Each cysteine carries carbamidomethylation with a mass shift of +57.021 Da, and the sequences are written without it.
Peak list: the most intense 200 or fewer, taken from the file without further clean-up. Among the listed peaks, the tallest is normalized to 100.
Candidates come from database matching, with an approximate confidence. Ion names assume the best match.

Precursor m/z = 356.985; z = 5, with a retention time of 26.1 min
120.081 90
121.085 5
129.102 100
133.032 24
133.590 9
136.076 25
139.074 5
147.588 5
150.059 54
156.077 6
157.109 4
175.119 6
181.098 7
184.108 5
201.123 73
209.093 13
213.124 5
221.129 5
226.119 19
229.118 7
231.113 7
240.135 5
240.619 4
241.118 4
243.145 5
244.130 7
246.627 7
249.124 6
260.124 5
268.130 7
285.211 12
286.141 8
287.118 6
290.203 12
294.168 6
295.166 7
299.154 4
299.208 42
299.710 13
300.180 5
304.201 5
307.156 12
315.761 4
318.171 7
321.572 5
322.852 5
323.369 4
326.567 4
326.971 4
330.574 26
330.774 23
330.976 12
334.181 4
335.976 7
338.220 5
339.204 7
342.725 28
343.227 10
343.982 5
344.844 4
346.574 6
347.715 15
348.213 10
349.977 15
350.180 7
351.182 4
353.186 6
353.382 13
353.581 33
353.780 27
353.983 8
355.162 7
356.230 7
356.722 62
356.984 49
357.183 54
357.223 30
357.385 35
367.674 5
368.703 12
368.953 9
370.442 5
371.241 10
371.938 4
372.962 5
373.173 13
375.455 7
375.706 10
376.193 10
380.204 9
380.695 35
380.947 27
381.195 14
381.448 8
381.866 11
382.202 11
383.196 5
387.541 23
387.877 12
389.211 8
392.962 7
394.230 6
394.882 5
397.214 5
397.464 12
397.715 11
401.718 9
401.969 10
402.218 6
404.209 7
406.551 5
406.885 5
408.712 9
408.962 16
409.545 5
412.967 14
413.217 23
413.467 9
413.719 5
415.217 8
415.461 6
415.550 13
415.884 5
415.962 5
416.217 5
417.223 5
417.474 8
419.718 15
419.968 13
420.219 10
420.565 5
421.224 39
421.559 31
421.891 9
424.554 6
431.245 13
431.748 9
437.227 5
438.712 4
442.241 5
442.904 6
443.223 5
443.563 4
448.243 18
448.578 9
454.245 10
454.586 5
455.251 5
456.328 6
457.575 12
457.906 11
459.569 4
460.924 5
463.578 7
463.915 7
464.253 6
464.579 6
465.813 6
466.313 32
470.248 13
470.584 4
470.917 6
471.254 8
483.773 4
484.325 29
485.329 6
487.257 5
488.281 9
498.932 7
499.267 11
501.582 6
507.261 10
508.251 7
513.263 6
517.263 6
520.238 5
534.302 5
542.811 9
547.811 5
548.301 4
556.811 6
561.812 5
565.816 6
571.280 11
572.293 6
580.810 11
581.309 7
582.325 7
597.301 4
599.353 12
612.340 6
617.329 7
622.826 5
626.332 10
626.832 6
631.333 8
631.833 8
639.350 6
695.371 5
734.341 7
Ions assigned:
150.06  y1 +M
287.12  y2 +H
443.22  y3 +R
571.28  y4 +Q
286.14  y4++
734.34  y5 +Y
367.67  y5++
438.71  y7++ +AA
344.84  y8+++ +R
580.81  y9++ +K
387.54  y9+++
631.33  y10++ +T
421.22  y10+++
470.25  y11+++ +F
513.26  y12+++ +E
244.13  b2 +DK
373.17  b3 +E
520.24  b4 +F
404.21  b10+++
498.93  b12+++ +QR
508.25  y8-NH3++
572.29  y9-NH3++
622.83  y10-NH3++
226.12  b2-H2O
355.16  b3-H2O
597.30  b10-NH3++
353.38  precursor-H2O^5
353.58  precursor-NH3^5
356.98  precursor^5
120.08  Imm-F
136.08  Imm-Y
121.09  Imm-F M+1
353.78  precursor-NH3^5 M+1
353.98  precursor-NH3^5 M+2
357.18  precursor^5 M+1
357.39  precursor^5 M+2
387.88  y9+++ M+1
421.56  y10+++ M+1
421.89  y10+++ M+2
470.58  y11+++ M+1
470.92  y11+++ M+2
471.25  y11+++ M+3
499.27  b12+++ M+1
581.31  y9++ M+1
631.83  y10++ M+1
Rank 1: DKEFTKRAAYQRHM
Certainty: almost certain
Modifications: none | Explained intensity: 31% | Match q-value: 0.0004 | Species: Trichoplusia ni | Measured neutral mass: 1779.889 Da

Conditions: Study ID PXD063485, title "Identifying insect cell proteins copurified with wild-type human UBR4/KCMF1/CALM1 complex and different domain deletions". Sampled organism(s): Trichoplusia ni. Sample conditions: strain: High Five cells; material: purified recombinant human UBR4/KCMF1/CALM1 complex with copurified insect proteins; extract: HisTrap affinity and size-exclusion purification. The proteins underwent Asp-N digestion. Instrument used: Orbitrap Exploris 480. Fragmentation used: HCD.